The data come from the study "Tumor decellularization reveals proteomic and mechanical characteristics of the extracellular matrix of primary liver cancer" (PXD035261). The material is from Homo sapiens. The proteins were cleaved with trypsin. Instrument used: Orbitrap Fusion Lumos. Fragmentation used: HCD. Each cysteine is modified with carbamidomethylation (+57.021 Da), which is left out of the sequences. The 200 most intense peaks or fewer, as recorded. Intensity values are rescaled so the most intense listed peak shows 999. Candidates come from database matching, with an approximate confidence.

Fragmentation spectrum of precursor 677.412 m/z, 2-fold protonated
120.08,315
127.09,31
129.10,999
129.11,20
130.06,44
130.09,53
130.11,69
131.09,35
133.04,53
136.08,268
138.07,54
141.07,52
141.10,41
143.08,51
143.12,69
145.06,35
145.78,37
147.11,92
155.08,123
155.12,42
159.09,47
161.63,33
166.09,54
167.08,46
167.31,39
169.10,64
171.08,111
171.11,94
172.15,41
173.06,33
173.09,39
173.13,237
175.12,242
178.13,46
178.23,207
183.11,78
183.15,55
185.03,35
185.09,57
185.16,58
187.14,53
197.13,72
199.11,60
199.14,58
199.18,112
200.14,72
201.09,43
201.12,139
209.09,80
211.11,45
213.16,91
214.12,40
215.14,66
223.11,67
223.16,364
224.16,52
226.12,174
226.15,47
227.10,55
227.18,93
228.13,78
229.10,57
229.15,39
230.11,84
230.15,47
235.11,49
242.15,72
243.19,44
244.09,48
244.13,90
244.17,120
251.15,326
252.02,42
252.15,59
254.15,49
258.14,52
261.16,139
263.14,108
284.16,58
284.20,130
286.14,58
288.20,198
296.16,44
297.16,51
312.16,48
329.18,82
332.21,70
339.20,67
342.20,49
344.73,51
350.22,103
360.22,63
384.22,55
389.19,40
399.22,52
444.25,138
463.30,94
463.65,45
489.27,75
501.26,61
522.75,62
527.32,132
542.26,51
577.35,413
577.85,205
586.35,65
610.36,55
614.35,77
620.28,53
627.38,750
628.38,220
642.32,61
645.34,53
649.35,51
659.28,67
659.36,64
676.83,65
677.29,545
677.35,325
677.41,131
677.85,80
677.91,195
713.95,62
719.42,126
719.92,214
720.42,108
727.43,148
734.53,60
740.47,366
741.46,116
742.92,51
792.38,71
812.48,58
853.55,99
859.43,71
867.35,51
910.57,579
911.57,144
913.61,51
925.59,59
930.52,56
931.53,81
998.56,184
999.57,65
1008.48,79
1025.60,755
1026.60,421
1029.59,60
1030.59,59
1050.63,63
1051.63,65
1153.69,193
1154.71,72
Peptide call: SLKDGLIPLEIR
How sure: firm, 99%
Next best: -
PTMs: none
Chemical formula: C61H108N16O18
Matched intensity: 36%
Backbone bonds with an ion: 8 of 11
Protein's organism: Homo sapiens
Observed mass: 1352.809 Da
Interpreted peaks: 1025.60 is y9, 627.38 is y5, 910.57 is y8, 1026.60 is y9 iso1, 577.35 is y10++, 740.47 is y6, 175.12 is y1, 173.13 is a2, 628.38 is y5 iso1, 577.85 is y10++ iso1, 288.20 is y2, 677.91 is parent++ iso1, 1153.69 is y10, 727.43 is b7, 911.57 is y8 iso1, 201.12 is b2, 444.25 is b4, 677.41 is parent++, 284.20 is internal GLI, 741.46 is y6 iso1, 853.55 is y7, 183.11 is b2-H2O, 614.35 is b6, 586.35 is a6, 501.26 is b5, 286.14 is internal DGL, 610.36 is y5-NH3, 399.22 is internal DGLI